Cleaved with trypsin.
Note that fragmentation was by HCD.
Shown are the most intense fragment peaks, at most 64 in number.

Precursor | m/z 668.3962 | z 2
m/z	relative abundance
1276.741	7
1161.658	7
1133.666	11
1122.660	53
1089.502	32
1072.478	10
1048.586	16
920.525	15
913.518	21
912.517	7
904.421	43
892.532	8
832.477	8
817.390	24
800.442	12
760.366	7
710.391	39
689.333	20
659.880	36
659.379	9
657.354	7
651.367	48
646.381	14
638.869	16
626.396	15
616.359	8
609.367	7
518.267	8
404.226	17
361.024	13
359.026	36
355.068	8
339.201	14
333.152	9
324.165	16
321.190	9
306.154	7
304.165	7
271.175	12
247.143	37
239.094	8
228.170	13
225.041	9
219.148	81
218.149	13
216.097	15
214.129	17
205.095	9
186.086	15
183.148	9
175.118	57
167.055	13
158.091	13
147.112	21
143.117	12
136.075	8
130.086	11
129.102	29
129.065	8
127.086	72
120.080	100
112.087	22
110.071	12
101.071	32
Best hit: (cam)-RPLNTAPIQLR [leaning]
Precursor neutral mass: 1334.778 Da
Ions assigned:
| m/z | ion |
|---|---|
| 101.07 | imm Q |
| 112.09 | imm R-NH3 |
| 158.09 | y1-NH3 |
| 175.12 | y1 |
| 214.13 | b1 |
| 271.18 | y2-NH3 |
| 339.20 | PIQ internal |
| 404.23 | b7++ |
| 609.37 | y5-NH3 |
| 626.40 | y5 |
| 659.88 | parent-NH3++ |
| 710.39 | b6 |
| 892.53 | a8 |
| 912.52 | y8 |
| 920.53 | b8 |
| 1048.59 | b9 |
| 1122.66 | y10 |
| 1133.67 | a10 |
| 1161.66 | b10 |